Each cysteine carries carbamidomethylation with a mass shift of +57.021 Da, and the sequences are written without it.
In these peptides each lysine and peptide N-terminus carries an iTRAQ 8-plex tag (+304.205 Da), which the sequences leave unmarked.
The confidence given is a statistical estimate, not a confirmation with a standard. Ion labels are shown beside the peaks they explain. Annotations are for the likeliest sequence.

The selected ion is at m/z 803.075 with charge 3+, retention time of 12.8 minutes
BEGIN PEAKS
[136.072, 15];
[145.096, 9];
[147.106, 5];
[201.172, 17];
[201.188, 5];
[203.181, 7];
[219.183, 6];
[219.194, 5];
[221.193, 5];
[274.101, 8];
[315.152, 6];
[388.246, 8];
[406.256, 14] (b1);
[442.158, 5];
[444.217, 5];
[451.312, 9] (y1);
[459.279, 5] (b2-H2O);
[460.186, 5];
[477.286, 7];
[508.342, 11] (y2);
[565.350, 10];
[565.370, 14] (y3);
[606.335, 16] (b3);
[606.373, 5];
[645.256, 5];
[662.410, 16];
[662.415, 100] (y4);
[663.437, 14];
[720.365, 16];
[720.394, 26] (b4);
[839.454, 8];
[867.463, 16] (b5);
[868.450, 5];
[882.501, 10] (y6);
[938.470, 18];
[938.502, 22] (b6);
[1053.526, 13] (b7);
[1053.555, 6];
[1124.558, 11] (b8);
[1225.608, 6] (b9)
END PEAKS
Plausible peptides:
  TAENFAN[Deamidated]ATGDQGYPGGK - 0.99
PTMs: deamidation on N7; Elemental formula: C90[13C]14H159N27[15N]2O36; Share of listed intensity explained: 55%; Backbone bonds with an ion: 13 of 17; Organism: Arachis hypogaea; Measured neutral mass: 2406.203 Da; Residues whose order the peaks leave open: A2-E3, G10-Q12, G13-Y14

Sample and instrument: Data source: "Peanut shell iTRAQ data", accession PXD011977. Biological source: Arachis hypogaea. Protease used: trypsin. Source instrument: TripleTOF 5600.